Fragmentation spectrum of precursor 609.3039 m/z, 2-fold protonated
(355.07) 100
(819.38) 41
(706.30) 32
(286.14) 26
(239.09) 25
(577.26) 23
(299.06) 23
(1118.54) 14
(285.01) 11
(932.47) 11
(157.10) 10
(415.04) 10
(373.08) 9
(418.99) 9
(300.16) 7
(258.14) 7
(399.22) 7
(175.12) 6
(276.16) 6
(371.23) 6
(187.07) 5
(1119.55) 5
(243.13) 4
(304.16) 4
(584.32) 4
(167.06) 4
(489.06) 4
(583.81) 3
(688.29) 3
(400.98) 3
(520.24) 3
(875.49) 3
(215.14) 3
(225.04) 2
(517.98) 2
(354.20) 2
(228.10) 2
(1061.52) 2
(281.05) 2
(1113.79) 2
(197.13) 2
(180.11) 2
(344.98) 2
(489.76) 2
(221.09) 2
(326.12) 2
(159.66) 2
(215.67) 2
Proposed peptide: VGEILEGSEER - confident, 99%
Chemical formula: C50H84N14O21
Error: -0.2 ppm
Bonds covered: 9 of 10
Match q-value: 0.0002
Precursor neutral mass: 1216.593 Da
Order taken from the database: S8-E9
Fragment annotation: y7 at 819.38; y6 at 706.30; b3 at 286.14; y5 at 577.26; y10 at 1118.54; y8 at 932.47; b2 at 157.10; int GEI at 300.16; a3 at 258.14; b4 at 399.22; y1 at 175.12; a4 at 371.23; int GE at 187.07; int EI at 243.13; y2 at 304.16; y6-H2O at 688.29; y4 at 520.24; int EI-CO at 215.14; y9 at 1061.52

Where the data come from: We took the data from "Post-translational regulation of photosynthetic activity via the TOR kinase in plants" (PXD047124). The biological material was derived from Nicotiana benthamiana. Recorded for this sample: material: leaf; treatment: biotin labelling; extract: streptavidin enrichment of biotinylated proteins. Proteins were proteolysed with trypsin. The measurements used Q Exactive as the mass spectrometer and HCD for fragmentation.